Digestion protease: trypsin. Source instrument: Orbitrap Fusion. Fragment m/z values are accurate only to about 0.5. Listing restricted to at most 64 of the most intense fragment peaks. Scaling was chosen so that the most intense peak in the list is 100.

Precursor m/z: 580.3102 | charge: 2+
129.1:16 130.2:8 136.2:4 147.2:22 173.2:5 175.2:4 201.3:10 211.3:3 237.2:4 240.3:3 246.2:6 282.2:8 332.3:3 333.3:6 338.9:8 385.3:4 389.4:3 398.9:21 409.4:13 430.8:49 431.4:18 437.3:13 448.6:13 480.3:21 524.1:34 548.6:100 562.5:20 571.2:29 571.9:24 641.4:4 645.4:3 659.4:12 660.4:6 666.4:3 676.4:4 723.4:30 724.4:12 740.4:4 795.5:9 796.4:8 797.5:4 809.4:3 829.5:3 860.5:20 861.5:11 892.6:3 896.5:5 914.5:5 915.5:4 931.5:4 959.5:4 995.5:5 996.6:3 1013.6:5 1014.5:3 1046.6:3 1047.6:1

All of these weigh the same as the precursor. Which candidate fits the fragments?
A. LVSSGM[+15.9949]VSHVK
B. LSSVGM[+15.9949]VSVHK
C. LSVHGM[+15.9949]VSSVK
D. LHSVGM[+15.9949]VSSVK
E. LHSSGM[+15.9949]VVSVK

Pick C, LSVHGM[+15.9949]VSSVK. Matches among the b and y ions: 8 for A, 7 for B, 17 for C, 12 for D and 7 for E.

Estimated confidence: 0.99
Peak annotations: 430.8 [y8(2+)], 524.1 [y10(2+)], 723.4 [y7], 571.2 [p-H2O(2+)], 147.2 [y1], 480.3 [y9(2+)], 860.5 [y8], 129.1 [y1-H2O], 437.3 [b4], 409.4 [a4], 724.4 [y7 13C], 861.5 [y8 13C], 201.3 [b2], 282.2 [b3-H2O], 246.2 [y2], 333.3 [y3], 896.5 [b9-H2O], 995.5 [b10-H2O], 173.2 [a2], 1013.6 [b10], 914.5 [b9], 740.4 [b7], 641.4 [b6], 959.5 [y9], 915.5 [b9 13C], 996.6 [b10-H2O 13C], 809.4 [b8-H2O], 666.4 [y6], 1014.5 [b10 13C], 1046.6 [y10], 1047.6 [y10 13C]